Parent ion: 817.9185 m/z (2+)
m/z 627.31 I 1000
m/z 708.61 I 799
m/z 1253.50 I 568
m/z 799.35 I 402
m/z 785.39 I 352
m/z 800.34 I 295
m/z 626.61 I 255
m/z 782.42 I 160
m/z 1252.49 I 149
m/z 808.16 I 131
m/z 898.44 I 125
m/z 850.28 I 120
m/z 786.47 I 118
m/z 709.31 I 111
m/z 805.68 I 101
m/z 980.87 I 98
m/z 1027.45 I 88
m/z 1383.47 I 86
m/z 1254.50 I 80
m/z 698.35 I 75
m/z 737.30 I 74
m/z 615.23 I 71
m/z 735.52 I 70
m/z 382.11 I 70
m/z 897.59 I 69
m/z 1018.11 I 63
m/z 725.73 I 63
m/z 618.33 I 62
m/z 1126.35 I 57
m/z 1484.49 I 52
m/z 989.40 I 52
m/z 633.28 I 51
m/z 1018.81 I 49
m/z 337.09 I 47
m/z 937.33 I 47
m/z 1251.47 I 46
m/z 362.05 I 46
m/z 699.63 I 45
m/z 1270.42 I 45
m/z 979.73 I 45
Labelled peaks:
627.31,y11²⁺
708.61,y12²⁺
1253.50,y11
785.39,y7
782.42,y13²⁺
1252.49,b11-H2O
898.44,y8
850.28,b7
786.47,y7+i
1027.45,y9
1383.47,b12
1254.50,y11+i
698.35,y6
737.30,b6
382.11,b3
618.33,y11-H2O²⁺
1484.49,b13
937.33,b8
1270.42,b11
Interpretation: AFYPEEISSM(+15.99)VLTK(+4.03) [secure]
Molecular formula: C74H111[2H]4N15O24S
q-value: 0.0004
Neutral mass: 1633.822 Da

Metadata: The sample was obtained from Homo sapiens. The sample: strain: 293T; material: cell lysate; extract: streptavidin affinity purification. Digested with trypsin. Instrument = LTQ Orbitrap Velos. Expect fragment mass errors of up to 0.5 m/z.